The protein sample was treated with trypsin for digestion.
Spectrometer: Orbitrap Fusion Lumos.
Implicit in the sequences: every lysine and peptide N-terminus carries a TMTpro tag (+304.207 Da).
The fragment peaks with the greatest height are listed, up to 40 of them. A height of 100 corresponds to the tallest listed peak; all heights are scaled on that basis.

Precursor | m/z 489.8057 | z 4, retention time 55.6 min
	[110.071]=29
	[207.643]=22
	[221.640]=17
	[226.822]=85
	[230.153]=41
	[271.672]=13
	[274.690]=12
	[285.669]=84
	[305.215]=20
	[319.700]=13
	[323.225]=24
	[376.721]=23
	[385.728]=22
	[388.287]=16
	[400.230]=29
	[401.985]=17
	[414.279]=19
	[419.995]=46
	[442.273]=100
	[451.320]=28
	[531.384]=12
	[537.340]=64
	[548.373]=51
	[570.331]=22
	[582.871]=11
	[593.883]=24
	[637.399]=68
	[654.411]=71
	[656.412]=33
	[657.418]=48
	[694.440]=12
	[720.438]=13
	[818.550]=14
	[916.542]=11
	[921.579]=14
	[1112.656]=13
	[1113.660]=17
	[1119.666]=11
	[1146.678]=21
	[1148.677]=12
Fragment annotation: 442.273 [b1], 285.669 [b2++], 637.399 [y10++], 537.340 [y8++], 400.230 [y4], 110.071 [imm(H)], 593.883 [y9++], 376.721 [b4-H2O++], 570.331 [b2], 385.728 [b4++], 305.215 [whole tag], 414.279 [a1], 221.640 [b1++]
Top hit: HQLSIGALKPGAR, very strong
PTMs: only the fixed ones | Theoretical neutral mass: 1955.1926 Da | Mass error: +0.6 ppm